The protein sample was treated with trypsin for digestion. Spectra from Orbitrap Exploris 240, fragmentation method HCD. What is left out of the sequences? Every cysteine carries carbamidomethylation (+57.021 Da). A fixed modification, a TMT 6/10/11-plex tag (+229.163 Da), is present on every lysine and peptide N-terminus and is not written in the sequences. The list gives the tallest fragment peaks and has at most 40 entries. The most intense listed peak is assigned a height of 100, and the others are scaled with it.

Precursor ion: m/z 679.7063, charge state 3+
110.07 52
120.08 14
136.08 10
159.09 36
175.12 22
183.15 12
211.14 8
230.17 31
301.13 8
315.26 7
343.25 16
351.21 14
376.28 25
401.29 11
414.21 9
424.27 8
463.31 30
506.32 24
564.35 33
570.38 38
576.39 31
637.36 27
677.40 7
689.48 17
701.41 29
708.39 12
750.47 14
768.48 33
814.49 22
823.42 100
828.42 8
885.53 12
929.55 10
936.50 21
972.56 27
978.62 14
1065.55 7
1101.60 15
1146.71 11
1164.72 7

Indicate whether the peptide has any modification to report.
The answer is no.

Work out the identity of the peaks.
y1 175.12, y3 401.29, y4 564.35, y5 701.41, y5(2+) 351.21, y6 814.49, y7 885.53, y8 972.56, y9 1101.60, b1 343.25, b2 506.32, b3 637.36, b4 708.39, b5 823.42, b6 936.50, b7 1065.55, a1 315.26, int. HY 301.13, int. LHY 414.21, imm(H) 110.07, imm(Y) 136.08, intact tag 230.17

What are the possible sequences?
IYMADLESALHYILR
Probability correct: 99%
Likely also present: NLLPTPIVSWLISK (3+, m/z 680.43): y1 376.28, y2 463.31, b3 570.38, y3 576.39, y4 689.48, b5 768.48, b7 978.62, b9 1164.72